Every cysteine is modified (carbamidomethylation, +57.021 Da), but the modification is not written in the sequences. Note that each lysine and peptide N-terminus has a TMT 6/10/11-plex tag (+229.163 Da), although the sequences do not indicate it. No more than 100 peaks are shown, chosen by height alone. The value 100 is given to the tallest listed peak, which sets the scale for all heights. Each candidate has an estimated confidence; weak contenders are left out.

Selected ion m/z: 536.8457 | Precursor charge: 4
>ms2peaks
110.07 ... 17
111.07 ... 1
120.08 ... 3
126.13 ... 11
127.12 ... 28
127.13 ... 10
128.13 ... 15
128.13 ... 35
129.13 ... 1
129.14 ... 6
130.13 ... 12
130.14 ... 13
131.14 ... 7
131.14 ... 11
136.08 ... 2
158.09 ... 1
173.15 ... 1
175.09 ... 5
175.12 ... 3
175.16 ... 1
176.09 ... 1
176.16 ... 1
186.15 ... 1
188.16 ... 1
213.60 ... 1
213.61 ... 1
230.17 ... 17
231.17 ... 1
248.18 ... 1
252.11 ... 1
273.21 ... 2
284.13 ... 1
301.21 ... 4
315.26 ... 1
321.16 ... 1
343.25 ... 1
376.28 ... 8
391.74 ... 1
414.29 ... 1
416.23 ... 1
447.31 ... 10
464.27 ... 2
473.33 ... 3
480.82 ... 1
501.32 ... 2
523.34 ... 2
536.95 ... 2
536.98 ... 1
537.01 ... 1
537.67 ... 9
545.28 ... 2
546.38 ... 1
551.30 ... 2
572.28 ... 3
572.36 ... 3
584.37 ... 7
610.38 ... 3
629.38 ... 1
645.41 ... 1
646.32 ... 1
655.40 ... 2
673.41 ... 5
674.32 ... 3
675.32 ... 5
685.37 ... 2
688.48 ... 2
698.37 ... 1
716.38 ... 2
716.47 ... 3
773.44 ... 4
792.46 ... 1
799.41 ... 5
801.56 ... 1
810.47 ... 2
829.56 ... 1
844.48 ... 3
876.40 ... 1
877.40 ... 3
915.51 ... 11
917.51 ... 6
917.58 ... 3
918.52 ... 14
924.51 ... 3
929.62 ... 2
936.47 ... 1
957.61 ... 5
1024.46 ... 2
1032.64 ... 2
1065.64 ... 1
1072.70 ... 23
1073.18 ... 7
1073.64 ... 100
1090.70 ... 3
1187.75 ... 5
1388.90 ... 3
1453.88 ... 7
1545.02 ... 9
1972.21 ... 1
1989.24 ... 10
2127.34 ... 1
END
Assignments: y1 = 376.28, y2 = 473.33, y5 = 1090.70, y6 = 1187.75, b2 = 716.47, b3 = 829.56, b4 = 957.61, a2 = 688.48, a3 = 801.56, a4 = 929.62, immonium Y = 136.08, tag ion = 230.17, tag reporter = 126.13, tag reporter = 127.12, tag reporter = 127.13, tag reporter = 128.13, tag reporter = 128.13, tag reporter = 129.13, tag reporter = 129.14, tag reporter = 130.13, tag reporter = 130.14, tag reporter = 131.14, tag reporter = 131.14, tag ion iso1 = 231.17
Peptide call: KEIQPPYKPK
Estimated confidence: probable
Could also be: nothing close
Formula: C90[13C]16H174N18[15N]4O23; Calculated mass: 2143.3540 Da; Precursor mass error: -0.2 ppm; Bonds covered: 6 of 9; Protein's organism: Homo sapiens; Residues the ladder does not order: K1-E2, P6-K8

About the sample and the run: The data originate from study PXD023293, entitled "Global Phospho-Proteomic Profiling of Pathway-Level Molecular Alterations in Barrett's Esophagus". Origin (species): Homo sapiens. Sample details: material: esophageal biopsy; multiplexed: Barrett's esophagus, paired adjacent normal and non-Barrett's control biopsies. Digestion: trypsin. MS/MS acquired on Q Exactive HF-X. Multiply charged fragments may be listed at their singly charged m/z, since the data were charge-deconvoluted.